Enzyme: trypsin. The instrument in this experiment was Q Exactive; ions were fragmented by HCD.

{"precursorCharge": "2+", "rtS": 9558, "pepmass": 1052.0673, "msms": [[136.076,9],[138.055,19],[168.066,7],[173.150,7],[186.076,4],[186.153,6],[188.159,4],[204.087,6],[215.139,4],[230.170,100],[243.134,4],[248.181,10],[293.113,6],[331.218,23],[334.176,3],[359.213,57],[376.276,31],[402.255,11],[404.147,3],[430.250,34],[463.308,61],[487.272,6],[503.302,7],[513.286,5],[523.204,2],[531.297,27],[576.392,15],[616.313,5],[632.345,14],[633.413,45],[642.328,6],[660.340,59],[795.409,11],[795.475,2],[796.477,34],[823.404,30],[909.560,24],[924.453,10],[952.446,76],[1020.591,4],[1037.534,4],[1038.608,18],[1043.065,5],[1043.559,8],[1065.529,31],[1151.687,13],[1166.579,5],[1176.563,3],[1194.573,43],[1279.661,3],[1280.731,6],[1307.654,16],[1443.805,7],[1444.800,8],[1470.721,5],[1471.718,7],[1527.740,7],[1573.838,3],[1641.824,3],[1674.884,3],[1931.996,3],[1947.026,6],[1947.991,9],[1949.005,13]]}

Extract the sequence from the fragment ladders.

Converting the precursor at m/z 1052.0673 (2+) to neutral mass gives 2102.120 Da.

Starting from water plus a proton (19.018), the y series reads from the C-terminus:
y1 376.276: +357.258 = K(+229.16)
y2 463.308: +87.032 = S
y3 576.392: +113.084 = L/I
y4 633.413: +57.021 = G
y5 796.477: +163.064 = Y
y6 909.560: +113.083 = L/I
y7 1038.608: +129.048 = E
y8 1151.687: +113.079 = L/I
y9 1280.731: +129.044 = E
y10 1443.805: +163.074 = Y
Delta (MH+ - last y): 659.32 = residues not identified by this step

b ladder, starting at 1.007 for a proton, read from the N-terminus:
b1 359.213: +358.206 = E with the terminal +229.16
b2 430.250: +71.037 = A
b3 531.297: +101.047 = T
b4 660.340: +129.043 = E
b5 823.404: +163.064 = Y
b6 952.446: +129.042 = E
b7 1065.529: +113.083 = L/I
b8 1194.573: +129.044 = E
b9 1307.654: +113.081 = L/I
b10 1470.721: +163.067 = Y
b11 1527.740: +57.019 = G
(MH+ - H2O) less the final b ion: 557.38 = residues not identified by this step

Peptide: [+229.1629]-EATEYEIELYGISK[+229.1629] | calculated mass: 2102.119 Da. These steps cannot tell L from I.

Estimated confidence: high, 99%
Fragment matches: 376.276: y1, 463.308: y2, 576.392: y3, 633.413: y4, 796.477: y5, 909.560: y6, 1038.608: y7, 1151.687: y8, 1280.731: y9, 1443.805: y10, 359.213: b1, 430.250: b2, 531.297: b3, 660.340: b4, 823.404: b5, 952.446: b6, 1065.529: b7, 1194.573: b8, 1307.654: b9, 1470.721: b10, 1527.740: b11, 1020.591: y7-18, 513.286: b3-18, 642.328: b4-18, 1176.563: b8-18, 331.218: a1, 402.255: a2, 503.302: a3, 632.345: a4, 795.409: a5, 924.453: a6, 1037.534: a7, 1166.579: a8, 1279.661: a9, 1043.065: precursor-18^2, 1043.559: precursor-17^2, 215.139: int(EI-28), 243.134: int(EI), 293.113: int(EY), 334.176: int(LYG), 523.204: int(TEYE), 136.076: Y immonium, 230.170: cleaved tag, 1444.800: y10 isotope, 1471.718: b10 isotope